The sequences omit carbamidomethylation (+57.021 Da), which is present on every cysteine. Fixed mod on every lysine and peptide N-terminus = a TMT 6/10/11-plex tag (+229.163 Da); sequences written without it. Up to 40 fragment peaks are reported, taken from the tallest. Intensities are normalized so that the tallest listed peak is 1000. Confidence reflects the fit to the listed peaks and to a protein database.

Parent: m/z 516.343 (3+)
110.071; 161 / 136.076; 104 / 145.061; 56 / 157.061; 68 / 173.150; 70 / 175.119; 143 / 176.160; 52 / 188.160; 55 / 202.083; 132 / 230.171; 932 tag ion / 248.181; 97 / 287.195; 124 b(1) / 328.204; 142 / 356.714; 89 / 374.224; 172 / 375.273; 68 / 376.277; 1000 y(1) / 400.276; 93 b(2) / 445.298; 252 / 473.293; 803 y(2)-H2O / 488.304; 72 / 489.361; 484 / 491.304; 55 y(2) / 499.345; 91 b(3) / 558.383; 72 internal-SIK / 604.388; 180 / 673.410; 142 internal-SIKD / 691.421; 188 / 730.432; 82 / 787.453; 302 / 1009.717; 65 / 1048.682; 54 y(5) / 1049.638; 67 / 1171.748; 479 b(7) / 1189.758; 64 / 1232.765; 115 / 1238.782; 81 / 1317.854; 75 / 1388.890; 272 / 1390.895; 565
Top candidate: GLVSIKDK [98%]
Modified residues: only the fixed ones
Formula: C62[13C]12H130N13[15N]3O18
Calculated mass: 1546.0063 Da
Matched intensity: 47%
Stretches of unproven order: S4-K6

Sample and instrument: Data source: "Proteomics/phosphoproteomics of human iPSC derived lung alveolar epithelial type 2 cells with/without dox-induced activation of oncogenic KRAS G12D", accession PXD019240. Sampled organism(s): Homo sapiens. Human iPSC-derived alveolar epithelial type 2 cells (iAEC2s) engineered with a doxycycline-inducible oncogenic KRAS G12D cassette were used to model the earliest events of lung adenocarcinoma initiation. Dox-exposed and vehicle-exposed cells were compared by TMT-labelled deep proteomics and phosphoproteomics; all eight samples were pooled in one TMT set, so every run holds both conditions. Experimental condition: strain: iPSC line with NKX2-1 GFP and SFTPC tdTomato reporters; material: iPSC-derived alveolar epithelial type 2 cells; genotype: doxycycline-inducible KRAS G12D in AAVS1; extract: whole proteome; tmt mix: doxycycline vs vehicle. Proteolysis: trypsin. The data come from Q Exactive HF-X. The software merged each recognised isotope cluster into one peak at charge 1.